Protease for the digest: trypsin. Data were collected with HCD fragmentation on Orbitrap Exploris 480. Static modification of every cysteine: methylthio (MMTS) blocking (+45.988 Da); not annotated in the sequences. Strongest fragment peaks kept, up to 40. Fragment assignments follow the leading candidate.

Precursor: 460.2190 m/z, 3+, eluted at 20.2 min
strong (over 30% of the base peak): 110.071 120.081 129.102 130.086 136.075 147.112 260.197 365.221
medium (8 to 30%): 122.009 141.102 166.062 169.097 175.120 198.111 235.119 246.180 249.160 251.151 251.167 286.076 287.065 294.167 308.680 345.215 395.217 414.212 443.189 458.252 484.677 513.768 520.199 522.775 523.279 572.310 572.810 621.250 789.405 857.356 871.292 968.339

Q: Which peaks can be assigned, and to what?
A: y1 +K = 147.112; y2 +I = 260.197; b2 +RH = 294.167; b3 +T = 395.217; b3²⁺ = 198.111; b7 = 857.356; y1-H2O = 129.102; y1-NH3 = 130.086; immonium H = 110.071; immonium F = 120.081

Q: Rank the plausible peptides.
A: RHTMDSEFDIK
Assignment confidence: 99%

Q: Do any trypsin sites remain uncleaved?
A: Missed cleavages: 1; C-terminal to R1.